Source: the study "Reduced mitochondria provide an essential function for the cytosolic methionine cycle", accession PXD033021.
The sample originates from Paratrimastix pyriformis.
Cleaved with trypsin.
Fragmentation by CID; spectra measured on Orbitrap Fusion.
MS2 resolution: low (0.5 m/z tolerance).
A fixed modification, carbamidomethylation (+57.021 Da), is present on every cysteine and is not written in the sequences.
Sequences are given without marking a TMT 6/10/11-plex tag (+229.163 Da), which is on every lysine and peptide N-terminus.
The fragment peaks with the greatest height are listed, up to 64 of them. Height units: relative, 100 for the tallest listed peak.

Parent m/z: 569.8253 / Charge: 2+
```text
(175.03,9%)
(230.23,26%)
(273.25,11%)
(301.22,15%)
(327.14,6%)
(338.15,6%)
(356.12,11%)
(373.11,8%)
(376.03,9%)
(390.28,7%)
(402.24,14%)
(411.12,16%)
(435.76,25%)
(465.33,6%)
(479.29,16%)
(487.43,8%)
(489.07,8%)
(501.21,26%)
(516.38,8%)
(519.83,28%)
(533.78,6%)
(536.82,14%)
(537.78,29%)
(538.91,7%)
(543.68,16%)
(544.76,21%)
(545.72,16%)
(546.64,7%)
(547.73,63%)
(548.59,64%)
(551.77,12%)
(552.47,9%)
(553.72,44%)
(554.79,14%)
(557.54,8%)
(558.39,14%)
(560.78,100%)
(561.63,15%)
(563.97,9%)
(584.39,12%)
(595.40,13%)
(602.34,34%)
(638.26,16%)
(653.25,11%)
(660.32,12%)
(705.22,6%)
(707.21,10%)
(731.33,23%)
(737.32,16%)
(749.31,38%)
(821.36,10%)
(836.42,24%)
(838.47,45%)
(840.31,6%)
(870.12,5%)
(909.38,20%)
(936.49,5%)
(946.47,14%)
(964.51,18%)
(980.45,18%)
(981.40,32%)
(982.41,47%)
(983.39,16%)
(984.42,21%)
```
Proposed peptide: ATVTFSQR
Match probability: 0.99
Elemental formula: C47[13C]4H84N13[15N]O15
Calculated monoisotopic mass: 1137.6345 Da
Precursor error: +1.3 ppm
From protein: Uncharacterized protein (PAPYR_10318, A0ABQ8U6A4)
Organism: Paratrimastix pyriformis
Observed mass: 1137.636 Da
Residues the ladder does not order: none
Peak assignments: 560.78 prec-H2O^2+; 838.47 y7; 749.31 b5; 602.34 b4; 501.21 b3; 836.42 b6; 731.33 b5-H2O; 964.51 b7; 638.26 y5; 737.32 y6; 301.22 b1; 402.24 b2; 946.47 b7-H2O; 584.39 b4-H2O; 273.25 a1; 821.36 y7-NH3; 175.03 y1; 373.11 y3-NH3; 390.28 y3; 936.49 a7